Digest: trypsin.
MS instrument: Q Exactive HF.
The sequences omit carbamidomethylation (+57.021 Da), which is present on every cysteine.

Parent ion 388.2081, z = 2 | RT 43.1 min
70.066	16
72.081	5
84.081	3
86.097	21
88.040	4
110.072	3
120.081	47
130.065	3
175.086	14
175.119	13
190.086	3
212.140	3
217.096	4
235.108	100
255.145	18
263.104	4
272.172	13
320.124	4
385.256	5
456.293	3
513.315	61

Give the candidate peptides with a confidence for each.
DFGALPR
Reliability: 0.99

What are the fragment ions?
175.119 y1; 272.172 y2; 385.256 y3; 456.293 y4; 513.315 y5; 263.104 b2; 320.124 b3; 255.145 y2-NH3; 88.040 a1; 235.108 a2; 70.066 immonium P; 86.097 immonium L/I; 120.081 immonium F

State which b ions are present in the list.
b2 and b3.

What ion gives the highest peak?
The signal at m/z 235.108 is annotated a2: the first 2 residues (DF), charge 1+, minus CO.

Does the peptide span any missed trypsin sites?
No missed cleavages.